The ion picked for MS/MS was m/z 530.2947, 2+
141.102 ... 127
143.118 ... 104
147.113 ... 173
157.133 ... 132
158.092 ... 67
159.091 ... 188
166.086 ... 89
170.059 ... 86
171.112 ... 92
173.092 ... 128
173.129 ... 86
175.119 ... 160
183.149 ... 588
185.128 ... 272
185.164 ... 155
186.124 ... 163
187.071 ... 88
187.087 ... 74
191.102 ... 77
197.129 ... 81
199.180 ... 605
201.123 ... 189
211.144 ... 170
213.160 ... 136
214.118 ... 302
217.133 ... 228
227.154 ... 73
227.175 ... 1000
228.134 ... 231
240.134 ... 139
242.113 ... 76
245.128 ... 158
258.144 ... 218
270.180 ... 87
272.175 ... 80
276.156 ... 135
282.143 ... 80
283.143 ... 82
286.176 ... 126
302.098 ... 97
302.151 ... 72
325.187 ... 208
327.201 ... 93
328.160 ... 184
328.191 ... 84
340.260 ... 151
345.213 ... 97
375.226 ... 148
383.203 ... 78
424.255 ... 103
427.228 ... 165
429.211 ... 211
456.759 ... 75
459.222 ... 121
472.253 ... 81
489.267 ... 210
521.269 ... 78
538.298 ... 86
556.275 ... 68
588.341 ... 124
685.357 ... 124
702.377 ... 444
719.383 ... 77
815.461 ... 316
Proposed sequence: FPINVNVEK
Estimated confidence: very high, 99%
Molecular formula: C49H78N12O14; Error: -1.1 ppm; Share of listed intensity explained: 31%; From protein: Large ribosomal subunit protein uL6 alpha-beta domain-containing protein (MMYC01_203019, A0A175W821); Location: 148-156; Species: Madurella mycetomatis; Observed mass: 1058.575 Da; Termini: one end was not made by the enzyme
Peak annotations:
702.38	y6
815.46	y7
217.13	a2
258.14	y2-H2O
489.27	y4
325.19	PIN internal
328.16	NVN internal
147.11	y1
427.23	NVNV internal
245.13	b2
375.23	y3
276.16	y2
588.34	y5
685.36	b6
424.26	PINV internal
327.20	INV internal
538.30	PINVN internal
472.25	b4
456.76	y8 2+

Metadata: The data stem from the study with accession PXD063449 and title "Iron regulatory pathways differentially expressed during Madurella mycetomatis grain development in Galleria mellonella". The sample material stems from Madurella mycetomatis. Experimental condition: strain: MM55; material: mycelia; treatment: iron limitation; time: 7 days; medium: iron-deplete yeast nitrogen base with glucose and glutamine, pH 6.5; extract: SDS lysate, FASP tryptic digest. Protease for the digest: trypsin. The spectra come from Q Exactive, and fragmentation was by HCD.